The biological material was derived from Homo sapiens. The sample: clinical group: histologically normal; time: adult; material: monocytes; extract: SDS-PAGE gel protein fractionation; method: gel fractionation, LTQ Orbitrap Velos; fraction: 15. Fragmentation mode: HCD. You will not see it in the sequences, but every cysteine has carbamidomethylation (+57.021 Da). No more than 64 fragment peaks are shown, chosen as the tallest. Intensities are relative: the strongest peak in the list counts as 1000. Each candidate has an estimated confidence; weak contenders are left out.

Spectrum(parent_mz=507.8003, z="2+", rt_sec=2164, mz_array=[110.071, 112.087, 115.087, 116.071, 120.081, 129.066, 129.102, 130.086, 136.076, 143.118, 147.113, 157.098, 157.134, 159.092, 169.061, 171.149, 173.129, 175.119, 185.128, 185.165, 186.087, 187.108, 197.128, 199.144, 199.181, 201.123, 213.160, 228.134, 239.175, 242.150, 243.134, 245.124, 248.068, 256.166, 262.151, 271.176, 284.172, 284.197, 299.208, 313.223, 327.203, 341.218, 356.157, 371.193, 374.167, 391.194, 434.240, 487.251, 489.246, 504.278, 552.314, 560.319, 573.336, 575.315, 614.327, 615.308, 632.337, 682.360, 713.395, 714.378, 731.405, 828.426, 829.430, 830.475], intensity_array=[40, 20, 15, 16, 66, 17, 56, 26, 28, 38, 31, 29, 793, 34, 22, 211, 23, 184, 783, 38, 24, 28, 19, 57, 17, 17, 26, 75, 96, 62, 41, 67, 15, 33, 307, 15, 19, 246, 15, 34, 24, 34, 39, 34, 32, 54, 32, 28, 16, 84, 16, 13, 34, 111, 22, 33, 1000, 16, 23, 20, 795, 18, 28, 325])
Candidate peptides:
* ALVVGALESR, probability 99%
Modifications: none | Calculated mass: 1013.5869 Da | Backbone bonds with an ion: 8 of 9 | From protein: Leukotriene A-4 hydrolase (LTA4H, P09960) | Position in protein: 204-213 | Species: Homo sapiens | Order not shown by the fragments: A1-L2
Fragment assignments:
175.12	y1 +R
262.15	y2 +S
391.19	y3 +E
504.28	y4 +L
575.32	y5 +A
632.34	y6 +G
731.41	y7 +V
830.48	y8 +V
185.13	b2 +AL
284.20	b3 +V
245.12	y2-17
374.17	y3-17
487.25	y4-17
614.33	y6-18
615.31	y6-17
713.40	y7-18
714.38	y7-17
157.13	a2
129.07	internal-GA
129.10	internal-VG-28
157.10	internal-VG
171.15	internal-VV-28
185.17	internal-LV-28
199.14	internal-VV
213.16	internal-LV
228.13	internal-VGA
242.15	internal-GAL
243.13	internal-LE
256.17	internal-VVG
327.20	internal-VVGA
341.22	internal-VGAL
371.19	internal-GALE
112.09	imm(R-17)